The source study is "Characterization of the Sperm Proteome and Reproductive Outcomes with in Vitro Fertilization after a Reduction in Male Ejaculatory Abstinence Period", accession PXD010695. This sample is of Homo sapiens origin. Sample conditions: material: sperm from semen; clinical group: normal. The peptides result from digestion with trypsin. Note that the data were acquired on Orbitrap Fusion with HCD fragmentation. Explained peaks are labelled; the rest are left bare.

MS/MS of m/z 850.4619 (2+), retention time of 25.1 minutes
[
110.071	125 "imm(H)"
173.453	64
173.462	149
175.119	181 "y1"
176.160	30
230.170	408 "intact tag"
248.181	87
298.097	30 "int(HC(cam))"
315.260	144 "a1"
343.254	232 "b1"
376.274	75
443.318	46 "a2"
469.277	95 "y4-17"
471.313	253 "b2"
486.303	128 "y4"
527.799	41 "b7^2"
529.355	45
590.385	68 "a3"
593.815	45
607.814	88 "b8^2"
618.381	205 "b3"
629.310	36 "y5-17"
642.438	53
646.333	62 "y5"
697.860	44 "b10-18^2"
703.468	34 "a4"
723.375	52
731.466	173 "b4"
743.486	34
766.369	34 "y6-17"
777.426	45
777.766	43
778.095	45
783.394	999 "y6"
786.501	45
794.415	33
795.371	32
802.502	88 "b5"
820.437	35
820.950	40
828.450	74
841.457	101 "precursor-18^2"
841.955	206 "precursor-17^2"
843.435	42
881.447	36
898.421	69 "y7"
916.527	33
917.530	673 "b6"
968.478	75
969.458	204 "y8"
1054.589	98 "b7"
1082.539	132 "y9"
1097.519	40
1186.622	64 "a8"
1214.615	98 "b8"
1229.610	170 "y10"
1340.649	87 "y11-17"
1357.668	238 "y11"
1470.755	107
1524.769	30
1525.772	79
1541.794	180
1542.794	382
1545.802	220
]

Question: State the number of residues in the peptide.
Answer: Residue count: 12.

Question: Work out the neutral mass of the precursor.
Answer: It comes to 1698.909 Da, via (m/z − 1.00728) × 2.

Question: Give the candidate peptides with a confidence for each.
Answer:
1) (tmt)-LQFIADHC(cam)PTLR, confident

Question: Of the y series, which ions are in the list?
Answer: y1, y4, y5, y6, y7, y8, y9, y10 and y11.

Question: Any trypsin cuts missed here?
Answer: Missed sites: 0.

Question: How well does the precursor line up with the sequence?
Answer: Theory gives m/z 850.4612; the error is then +0.8 ppm.

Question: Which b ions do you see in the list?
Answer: b1, b2, b3, b4, b5, b6, b7 and b8.